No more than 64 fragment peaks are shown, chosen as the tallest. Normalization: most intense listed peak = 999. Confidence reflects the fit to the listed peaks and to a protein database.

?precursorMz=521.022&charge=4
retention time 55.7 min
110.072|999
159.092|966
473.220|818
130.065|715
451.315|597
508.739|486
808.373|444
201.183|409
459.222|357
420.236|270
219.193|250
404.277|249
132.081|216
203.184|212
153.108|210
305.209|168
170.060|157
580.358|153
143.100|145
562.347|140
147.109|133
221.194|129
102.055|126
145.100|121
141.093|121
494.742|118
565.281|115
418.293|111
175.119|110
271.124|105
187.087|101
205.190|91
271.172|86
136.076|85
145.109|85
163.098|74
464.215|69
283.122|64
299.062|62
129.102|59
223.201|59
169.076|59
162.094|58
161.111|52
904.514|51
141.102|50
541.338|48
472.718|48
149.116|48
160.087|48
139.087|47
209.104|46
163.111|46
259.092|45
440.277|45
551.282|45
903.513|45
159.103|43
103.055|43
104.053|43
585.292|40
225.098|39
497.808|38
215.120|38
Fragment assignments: y1 +K[iTRAQ8plex] = 451.32 | y2 +E = 580.36 | b1 +[iTRAQ8plex]-D = 420.24 | b4 +WSD = 808.37 | b5^2 +H = 473.22 | b6^2 +A = 508.74 | b7^2 +L = 565.28 | y2-H2O = 562.35 | b5-H2O^2 = 464.22 | internal-HA = 209.10 | immonium E = 102.06 | immonium H = 110.07 | immonium W = 159.09 | cleaved tag = 305.21
Peptide: [iTRAQ8plex]-DWSDHALWWEK[iTRAQ8plex], very strong, 99%
PTMs: an iTRAQ 8-plex tag on the N-terminus and an iTRAQ 8-plex tag on K11
Molecular formula: C84[13C]14H137N23[15N]2O25
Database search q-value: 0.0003
Protein: Fermitin family homolog 2 (FERMT2, Q96AC1)

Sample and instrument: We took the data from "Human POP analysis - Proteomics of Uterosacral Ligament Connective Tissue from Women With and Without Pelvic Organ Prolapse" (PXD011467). The sample under study is from Homo sapiens. Recorded for this sample: material: uterosacral ligament connective tissue. The proteins had been digested by trypsin. Source instrument: Q Exactive.